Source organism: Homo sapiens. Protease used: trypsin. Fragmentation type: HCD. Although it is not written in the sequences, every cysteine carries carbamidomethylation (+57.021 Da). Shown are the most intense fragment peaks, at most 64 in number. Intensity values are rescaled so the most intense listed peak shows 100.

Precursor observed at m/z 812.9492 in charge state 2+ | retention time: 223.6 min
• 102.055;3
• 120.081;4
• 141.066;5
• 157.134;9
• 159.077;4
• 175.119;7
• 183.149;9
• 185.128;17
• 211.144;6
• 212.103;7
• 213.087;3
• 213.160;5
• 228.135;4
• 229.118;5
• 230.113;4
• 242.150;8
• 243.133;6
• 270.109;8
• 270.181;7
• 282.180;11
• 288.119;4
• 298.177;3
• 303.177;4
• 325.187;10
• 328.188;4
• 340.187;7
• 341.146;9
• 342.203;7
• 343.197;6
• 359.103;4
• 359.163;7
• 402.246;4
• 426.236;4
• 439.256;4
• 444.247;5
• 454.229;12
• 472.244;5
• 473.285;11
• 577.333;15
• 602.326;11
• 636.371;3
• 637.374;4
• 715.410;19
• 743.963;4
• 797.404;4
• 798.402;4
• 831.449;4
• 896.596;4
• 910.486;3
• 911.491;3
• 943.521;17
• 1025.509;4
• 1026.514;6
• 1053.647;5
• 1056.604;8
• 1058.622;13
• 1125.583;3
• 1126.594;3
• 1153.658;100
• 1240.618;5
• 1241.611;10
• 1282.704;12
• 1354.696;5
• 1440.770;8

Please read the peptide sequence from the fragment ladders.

Precursor m/z 812.9492, charge 2+, neutral mass 1623.884 Da.

y series | from C-terminus | start H2O + H+ (19.018):
y1 175.119: +156.101 = R
y2 303.177: +128.058 = Q
y3 402.246: +99.069 = V
y4 473.285: +71.039 = A
y5 602.326: +129.041 = E
y6 715.410: +113.084 = L/I
y8 943.521: +228.111 = a gap, perhaps D + L/I, or E + V, or M + P
y9 1056.604: +113.083 = L/I
y10 1153.658: +97.054 = P
y11 1282.704: +129.046 = maybe E
y13 1440.770: +158.066 = a gap, perhaps A + S, or G + T
Taking the last y ion from MH+ leaves 184.12 = a gap, perhaps A + L/I

The b-ion series, read from the N-terminus, with a start of 1.007 (one proton):
b2 185.128: +184.121 = a gap, perhaps A + L/I
b3 242.150: +57.022 = G
b4 343.197: +101.047 = T
b5 472.244: +129.047 = maybe E
b? 910.486: +438.242 = an unread stretch

Reading, N- to C-terminus: <184.121>GT<129.047>PL<228.111>LEAVQR (unresolved stretches are given as masses). I and L are not distinguished.

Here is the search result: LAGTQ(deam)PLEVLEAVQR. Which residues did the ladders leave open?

LA weighs 184.121, for the gap of 184.121.
Q(deam) weighs 129.043, for the gap of 129.047.
EV weighs 228.111, for the gap of 228.111.
Total: 1623.883 Da calculated, 1623.884 Da from the precursor.

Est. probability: 99%
Explained peaks: imm E at 102.055 | GT-H2O internal at 141.066 | a2 at 157.134 | GT internal at 159.077 | y1 at 175.119 | PL-CO internal at 183.149 | b2 at 185.128 | PL internal at 211.144 | AGT-H2O internal at 212.103 | VL internal at 213.160 | VQ internal at 228.135 | EV internal at 229.118 | AGT internal at 230.113 | b3 at 242.150 | LE internal at 243.133 | GTQ(deam)-H2O internal at 270.109 | GTQ(deam) internal at 288.119 | y2 at 303.177 | b4-H2O at 325.187 | Q(deam)PL internal at 340.187 | LEV internal at 342.203 | b4 at 343.197 | y3 at 402.246 | PLEV internal at 439.256 | a5 at 444.247 | b5-H2O at 454.229 | b5 at 472.244 | y4 at 473.285 | y10²⁺ at 577.333 | y5 at 602.326 | y6 at 715.410 | b9 at 910.486 | b9 iso1 at 911.491 | y8 at 943.521 | y9 at 1056.604 | y10 at 1153.658 | y11 at 1282.704 | y13 at 1440.770